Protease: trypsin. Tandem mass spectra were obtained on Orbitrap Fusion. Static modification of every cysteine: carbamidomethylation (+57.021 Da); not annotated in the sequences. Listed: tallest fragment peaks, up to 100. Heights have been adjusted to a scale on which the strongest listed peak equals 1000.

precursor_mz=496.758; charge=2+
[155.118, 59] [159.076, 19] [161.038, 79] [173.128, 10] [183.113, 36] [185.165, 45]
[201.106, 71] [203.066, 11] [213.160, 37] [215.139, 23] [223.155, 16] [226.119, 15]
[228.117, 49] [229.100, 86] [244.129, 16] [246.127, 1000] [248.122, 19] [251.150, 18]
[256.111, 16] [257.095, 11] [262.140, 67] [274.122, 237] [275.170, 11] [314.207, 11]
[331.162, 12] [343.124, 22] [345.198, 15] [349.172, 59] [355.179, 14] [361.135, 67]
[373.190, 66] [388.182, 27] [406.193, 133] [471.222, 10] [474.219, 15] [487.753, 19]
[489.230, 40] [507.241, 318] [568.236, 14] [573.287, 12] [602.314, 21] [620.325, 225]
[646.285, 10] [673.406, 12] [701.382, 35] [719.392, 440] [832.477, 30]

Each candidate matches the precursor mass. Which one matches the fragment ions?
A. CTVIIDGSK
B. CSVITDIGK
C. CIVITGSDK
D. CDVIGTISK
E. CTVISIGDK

Choice C, CIVITGSDK. Matched b and y ions: 2 for A, 1 for B, 9 for C, 2 for D and 2 for E.

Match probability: 0.99
Peak labels:
mz,ion
159.076,int TG
185.165,int IV-CO
203.066,int SD
213.160,int IV
215.139,int IT
244.129,y2-H2O
246.127,a2
256.111,b2-H2O
262.140,y2
274.122,b2
314.207,int VIT
331.162,y3-H2O
345.198,a3
349.172,y3
355.179,b3-H2O
361.135,int TGSD
373.190,b3
388.182,y4-H2O
406.193,y4
487.753,p-H2O^2+
489.230,y5-H2O
507.241,y5
602.314,y6-H2O
620.325,y6
701.382,y7-H2O
719.392,y7
832.477,y8